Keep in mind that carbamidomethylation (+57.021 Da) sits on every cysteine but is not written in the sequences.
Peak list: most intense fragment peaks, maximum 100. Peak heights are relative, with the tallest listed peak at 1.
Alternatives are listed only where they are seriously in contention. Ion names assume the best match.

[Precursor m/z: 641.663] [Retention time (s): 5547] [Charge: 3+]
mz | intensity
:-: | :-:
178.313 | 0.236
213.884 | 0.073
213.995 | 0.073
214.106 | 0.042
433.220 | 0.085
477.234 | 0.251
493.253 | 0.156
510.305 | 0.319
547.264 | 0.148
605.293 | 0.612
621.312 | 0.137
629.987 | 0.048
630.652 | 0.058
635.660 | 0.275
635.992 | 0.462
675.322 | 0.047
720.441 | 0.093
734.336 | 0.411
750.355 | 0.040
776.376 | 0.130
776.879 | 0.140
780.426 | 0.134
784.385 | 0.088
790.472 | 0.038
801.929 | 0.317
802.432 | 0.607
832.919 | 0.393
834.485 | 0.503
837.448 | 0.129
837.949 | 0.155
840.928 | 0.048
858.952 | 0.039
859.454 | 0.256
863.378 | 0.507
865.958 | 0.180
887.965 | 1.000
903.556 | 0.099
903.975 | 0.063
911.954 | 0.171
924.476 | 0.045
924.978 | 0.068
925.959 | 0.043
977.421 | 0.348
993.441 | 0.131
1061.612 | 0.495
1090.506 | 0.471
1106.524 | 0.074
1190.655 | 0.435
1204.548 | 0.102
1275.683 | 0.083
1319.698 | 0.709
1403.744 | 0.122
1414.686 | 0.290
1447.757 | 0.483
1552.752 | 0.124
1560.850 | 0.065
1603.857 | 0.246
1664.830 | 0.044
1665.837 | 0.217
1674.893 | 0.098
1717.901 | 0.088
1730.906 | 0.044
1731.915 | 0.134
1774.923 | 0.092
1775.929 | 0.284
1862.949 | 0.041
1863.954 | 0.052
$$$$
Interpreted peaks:
493.253,y4
621.312,y5
750.355,y6
993.441,y8
1106.524,y9
784.385,y13++
840.928,y14++
477.234,z4
605.293,z5
734.336,z6
863.378,z7
977.421,z8
1090.506,z9
1204.548,z10
1414.686,z12
776.376,z13++
1664.830,z14
832.919,z14++
510.305,c4
720.441,c6
834.485,c7
1061.612,c9
1190.655,c10
1319.698,c11
1447.757,c12
1603.857,c13
802.432,c13++
1717.901,c14
859.454,c14++
1774.923,c15
887.965,c15++
1775.929,y15-H2O
1552.752,z13+H
1665.837,z14+H
635.660,precursor-H2O+++
635.992,precursor-NH3+++
776.879,z13++ M+1
Candidate: EILHLPNLNEEQRNGF [99%]
Modified residues: none; Chemical formula: C84H131N25O27; Calculated monoisotopic mass: 1921.9646 Da; Bond coverage: 13 of 15; Protein: Immunoglobulin G-binding protein A (spa, P38507); Residues: 226-241; Observed mass: 1921.967 Da; Order not fixed by the main ion series: E1-I2, L5-P6

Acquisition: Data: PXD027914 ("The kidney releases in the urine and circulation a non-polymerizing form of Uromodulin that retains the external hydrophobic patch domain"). The sample was prepared from Homo sapiens. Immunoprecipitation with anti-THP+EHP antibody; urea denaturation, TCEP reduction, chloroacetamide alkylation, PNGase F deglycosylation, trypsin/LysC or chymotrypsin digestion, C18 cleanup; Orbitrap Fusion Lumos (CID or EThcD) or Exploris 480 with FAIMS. Sample conditions: method: Orbitrap Fusion Lumos, chymotrypsin digest, EThcD. Protease for the digest: chymotrypsin. Tandem mass spectra were obtained by EThcD.